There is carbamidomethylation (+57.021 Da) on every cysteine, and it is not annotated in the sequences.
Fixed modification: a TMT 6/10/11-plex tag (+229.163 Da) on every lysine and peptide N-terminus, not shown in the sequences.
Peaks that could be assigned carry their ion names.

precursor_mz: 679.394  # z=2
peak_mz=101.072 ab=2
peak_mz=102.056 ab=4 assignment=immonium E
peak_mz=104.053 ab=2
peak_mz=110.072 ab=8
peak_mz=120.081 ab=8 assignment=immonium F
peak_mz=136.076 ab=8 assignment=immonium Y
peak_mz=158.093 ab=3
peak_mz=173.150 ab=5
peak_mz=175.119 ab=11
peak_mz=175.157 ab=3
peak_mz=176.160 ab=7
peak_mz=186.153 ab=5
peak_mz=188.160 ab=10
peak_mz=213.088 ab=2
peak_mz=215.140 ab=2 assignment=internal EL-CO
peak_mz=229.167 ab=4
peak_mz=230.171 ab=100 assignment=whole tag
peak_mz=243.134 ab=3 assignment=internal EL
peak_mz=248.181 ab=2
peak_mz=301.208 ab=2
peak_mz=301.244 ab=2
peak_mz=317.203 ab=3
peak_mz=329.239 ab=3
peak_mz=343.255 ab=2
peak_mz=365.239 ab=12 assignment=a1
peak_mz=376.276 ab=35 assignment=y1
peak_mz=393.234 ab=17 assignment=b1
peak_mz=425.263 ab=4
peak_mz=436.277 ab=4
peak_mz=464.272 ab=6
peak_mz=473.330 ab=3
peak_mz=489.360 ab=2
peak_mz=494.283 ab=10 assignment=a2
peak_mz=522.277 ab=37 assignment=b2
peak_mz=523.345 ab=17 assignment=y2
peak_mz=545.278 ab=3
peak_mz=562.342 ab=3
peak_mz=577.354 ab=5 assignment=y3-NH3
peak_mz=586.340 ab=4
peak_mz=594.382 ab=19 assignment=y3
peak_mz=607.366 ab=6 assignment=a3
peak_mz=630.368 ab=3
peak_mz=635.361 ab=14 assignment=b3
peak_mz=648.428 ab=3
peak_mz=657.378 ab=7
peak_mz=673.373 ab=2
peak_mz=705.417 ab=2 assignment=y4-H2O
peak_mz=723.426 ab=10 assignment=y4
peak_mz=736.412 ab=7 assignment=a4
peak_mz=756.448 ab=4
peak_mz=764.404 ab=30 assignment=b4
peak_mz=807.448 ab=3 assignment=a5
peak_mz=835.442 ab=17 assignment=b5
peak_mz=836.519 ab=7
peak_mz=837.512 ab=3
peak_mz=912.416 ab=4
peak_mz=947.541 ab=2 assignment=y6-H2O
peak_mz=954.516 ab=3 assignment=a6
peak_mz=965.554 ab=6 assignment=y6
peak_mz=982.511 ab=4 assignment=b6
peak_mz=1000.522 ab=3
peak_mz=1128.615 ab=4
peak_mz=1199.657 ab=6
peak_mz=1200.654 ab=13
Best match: YELEAFK 0.99
Theoretical neutral mass: 1356.7695 Da
Bonds covered: 6 of 6
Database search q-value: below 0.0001
Protein match: Hsp90 co-chaperone Cdc37 (Cdc37, Q61081)
Location: 255-261
Neutral mass: 1356.773 Da
Stretches of unproven order: none

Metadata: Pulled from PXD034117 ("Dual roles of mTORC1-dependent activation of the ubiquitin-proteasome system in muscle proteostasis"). Organism: Mus musculus. The proteins had been digested by trypsin. The instrument was Q Exactive HF.